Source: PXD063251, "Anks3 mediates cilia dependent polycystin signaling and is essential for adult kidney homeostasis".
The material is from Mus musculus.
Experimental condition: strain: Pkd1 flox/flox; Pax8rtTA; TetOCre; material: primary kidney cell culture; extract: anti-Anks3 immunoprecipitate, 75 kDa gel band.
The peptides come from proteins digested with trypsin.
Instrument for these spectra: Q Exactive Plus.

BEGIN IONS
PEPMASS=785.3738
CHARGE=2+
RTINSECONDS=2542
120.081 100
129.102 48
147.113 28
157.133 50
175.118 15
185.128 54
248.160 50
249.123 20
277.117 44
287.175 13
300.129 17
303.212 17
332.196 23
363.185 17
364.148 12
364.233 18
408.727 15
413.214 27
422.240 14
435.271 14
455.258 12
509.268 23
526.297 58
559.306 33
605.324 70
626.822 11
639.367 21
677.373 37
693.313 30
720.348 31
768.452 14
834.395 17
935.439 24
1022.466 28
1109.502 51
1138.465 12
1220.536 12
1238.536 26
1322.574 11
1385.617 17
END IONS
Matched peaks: 147.113: y(1) +K; 248.160: y(2) +T; 363.185: y(3) +D; 605.324: y(5) +NK; 720.348: y(6) +N[Deamidated]; 834.395: y(7) +N; 935.439: y(8) +T; 1022.466: y(9) +S; 1109.502: y(10) +S; 1238.536: y(11) +E; 1385.617: y(12) +F; 693.313: y(12)^2+; 185.128: b(2) +AL; 332.196: b(3) +F; 1322.574: b(12); 129.102: y(1)-18; 1220.536: y(11)-18; 157.133: a(2); 249.123: int FE-28; 277.117: int FE; 364.148: int FES; 120.081: Imm-F
Candidates, best first:
- ALFESSTNN[Deamidated]NKDTK (strong, 95%)
Modifications: deamidation on N9
Elemental formula: C65H104N18O27
Calculated monoisotopic mass: 1568.7318 Da
Precursor mass error: +0.8 ppm
Cleavages seen: 11 of 13
Neutral mass: 1568.733 Da